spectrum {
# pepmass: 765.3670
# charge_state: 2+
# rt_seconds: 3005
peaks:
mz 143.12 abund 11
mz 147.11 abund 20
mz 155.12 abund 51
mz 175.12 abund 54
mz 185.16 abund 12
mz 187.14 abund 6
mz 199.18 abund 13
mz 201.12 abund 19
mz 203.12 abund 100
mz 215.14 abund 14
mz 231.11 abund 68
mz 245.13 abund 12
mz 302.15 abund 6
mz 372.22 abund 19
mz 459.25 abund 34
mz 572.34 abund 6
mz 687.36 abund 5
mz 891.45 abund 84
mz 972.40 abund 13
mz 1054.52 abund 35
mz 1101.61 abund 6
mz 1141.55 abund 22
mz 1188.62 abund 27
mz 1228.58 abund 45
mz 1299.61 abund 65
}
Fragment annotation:
- a(2), 203.12
- b(2), 231.11
- y(13), 1299.61
- y(12), 1228.58
- y(5), 459.25
- y(1), 147.11
- y(4), 372.22
- y(2)-17, 201.12
- y(6), 572.34
- b(3), 302.15
- y(7), 687.36
Peptide call: VMAASYGYDISGPAK [0.98]
Mods: none
Elemental formula: C68H104N16O22S
Calculated mass: 1528.7232 Da
Error: -2.4 ppm
Bonds covered: 7 of 14
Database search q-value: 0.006
Order taken from the database: V1-M2, A4-Y8, G12-A14

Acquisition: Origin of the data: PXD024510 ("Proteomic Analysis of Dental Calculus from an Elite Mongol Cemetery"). Conditions of this sample: organism: Homo sapiens; material: dental calculus (archaeological); extract: SP3 protein extraction, trypsin digest. The protease used was trypsin. Recorded on Q Exactive.